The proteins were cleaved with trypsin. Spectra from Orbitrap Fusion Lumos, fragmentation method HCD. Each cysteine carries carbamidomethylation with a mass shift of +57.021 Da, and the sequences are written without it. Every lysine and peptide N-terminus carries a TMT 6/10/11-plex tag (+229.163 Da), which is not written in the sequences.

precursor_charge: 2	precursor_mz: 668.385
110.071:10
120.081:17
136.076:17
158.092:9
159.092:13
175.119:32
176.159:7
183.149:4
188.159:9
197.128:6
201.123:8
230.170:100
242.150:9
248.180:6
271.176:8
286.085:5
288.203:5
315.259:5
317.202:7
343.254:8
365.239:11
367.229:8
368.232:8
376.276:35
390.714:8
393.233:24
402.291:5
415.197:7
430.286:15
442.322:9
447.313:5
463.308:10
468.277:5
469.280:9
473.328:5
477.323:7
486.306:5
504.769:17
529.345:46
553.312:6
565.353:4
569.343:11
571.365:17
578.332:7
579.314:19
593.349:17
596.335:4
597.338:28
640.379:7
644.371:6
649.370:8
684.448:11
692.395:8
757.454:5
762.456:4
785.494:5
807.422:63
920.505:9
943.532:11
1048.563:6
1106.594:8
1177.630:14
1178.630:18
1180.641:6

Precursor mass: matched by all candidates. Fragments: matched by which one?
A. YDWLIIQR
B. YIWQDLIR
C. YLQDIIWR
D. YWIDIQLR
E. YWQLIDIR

YWIDIQLR, candidate D.

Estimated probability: 0.99
Peak labels: 136.076 Imm-Y, 158.092 y1-NH3, 159.092 Imm-W, 175.119 y1, 230.170 tag ion, 271.176 y2-NH3, 288.203 y2, 365.239 a1, 393.233 b1, 415.197 int(WID), 529.345 y4, 579.314 b2, 644.371 y5, 692.395 b3, 757.454 y6, 807.422 b4, 920.505 b5, 943.532 y7, 1048.563 b6
Looks chimeric with: IVELTSQLQLADSK, 3+, precursor 668.40. Ions: 376.276 y1, 442.322 b2, 463.308 y2, 571.365 b3, 578.332 y3, 649.370 y4, 684.448 b4, 762.456 y5, 785.494 b5